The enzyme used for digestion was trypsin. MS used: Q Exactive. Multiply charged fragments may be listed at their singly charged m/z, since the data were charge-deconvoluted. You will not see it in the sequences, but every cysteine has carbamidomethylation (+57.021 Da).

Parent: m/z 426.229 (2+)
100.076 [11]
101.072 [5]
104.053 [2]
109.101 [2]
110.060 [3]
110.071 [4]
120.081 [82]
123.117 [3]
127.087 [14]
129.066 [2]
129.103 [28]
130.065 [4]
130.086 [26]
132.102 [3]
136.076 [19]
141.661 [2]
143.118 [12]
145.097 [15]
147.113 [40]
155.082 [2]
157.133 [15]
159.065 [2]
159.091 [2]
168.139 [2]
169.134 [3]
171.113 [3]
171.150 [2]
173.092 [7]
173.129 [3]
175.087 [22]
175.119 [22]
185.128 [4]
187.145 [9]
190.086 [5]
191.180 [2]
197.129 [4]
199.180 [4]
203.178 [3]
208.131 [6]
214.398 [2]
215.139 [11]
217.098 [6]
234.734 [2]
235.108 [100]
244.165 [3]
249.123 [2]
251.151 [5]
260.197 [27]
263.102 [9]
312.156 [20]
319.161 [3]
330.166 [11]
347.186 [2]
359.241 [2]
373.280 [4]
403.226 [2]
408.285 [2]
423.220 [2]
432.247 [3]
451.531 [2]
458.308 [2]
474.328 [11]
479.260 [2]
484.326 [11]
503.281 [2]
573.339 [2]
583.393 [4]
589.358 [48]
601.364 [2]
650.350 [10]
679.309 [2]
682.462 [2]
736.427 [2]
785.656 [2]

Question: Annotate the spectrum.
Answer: y1 at 147.113 | y2 at 260.197 | y3 at 373.280 | y4 at 474.328 | y5 at 589.358 | y6 at 736.427 | b2 at 263.102 | y1-H2O at 129.103 | y1-NH3 at 130.086 | a2 at 235.108 | int TL-CO at 187.145 | int TL-H2O at 197.129 | int TL at 215.139 | int DTL-H2O at 312.156 | int DTL at 330.166 | imm. F at 120.081

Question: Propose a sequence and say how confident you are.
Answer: DFDTLLK
Confidence: 99%

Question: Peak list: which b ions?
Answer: b2.

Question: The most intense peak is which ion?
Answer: m/z 235.108 = a2; the first 2 residues (DF), charge 1+, minus CO.

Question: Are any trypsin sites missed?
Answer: None were missed.